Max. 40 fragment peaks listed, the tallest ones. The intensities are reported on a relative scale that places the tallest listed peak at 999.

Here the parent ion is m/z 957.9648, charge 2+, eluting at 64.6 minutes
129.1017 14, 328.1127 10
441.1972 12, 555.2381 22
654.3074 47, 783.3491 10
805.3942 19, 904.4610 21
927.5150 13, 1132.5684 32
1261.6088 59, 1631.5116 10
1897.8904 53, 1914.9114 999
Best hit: (-17.03)-QSELNVEEVVNDRSWK
Confidence: highly likely, 90%
Modified residues: cyclisation to pyroglutamate on the N-terminus; Formula: C82H127N23O30; Calculated mass: 1913.9119 Da; Precursor error: +1.6 ppm; Matched intensity: 94%; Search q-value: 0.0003; Protein: Protein MIX23 (MIX23, A4FUI1); Species: Bos taurus; Observed mass: 1913.915 Da
Fragment annotation:
mz,ion
805.3942,y6+
904.4610,y7+
1132.5684,y9+
1261.6088,y10+
328.1127,b3+
441.1972,b4+
555.2381,b5+
654.3074,b6+
783.3491,b7+
129.1017,y1-H2O+
1914.9114,prec+

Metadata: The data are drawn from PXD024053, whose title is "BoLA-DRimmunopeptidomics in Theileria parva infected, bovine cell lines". The sample derives from Bos taurus. Immunopeptidomics of Theileria parva-infected bovine lymphocyte cell lines with defined BoLA genotypes, to identify parasite peptides presented by BoLA-I and BoLA-DR as candidate T-cell antigens. These runs hold BoLA-DR (ILA-21) eluted peptides from individual cell lines, split into pooled odd and even HPLC fractions. Digestion enzyme: none used.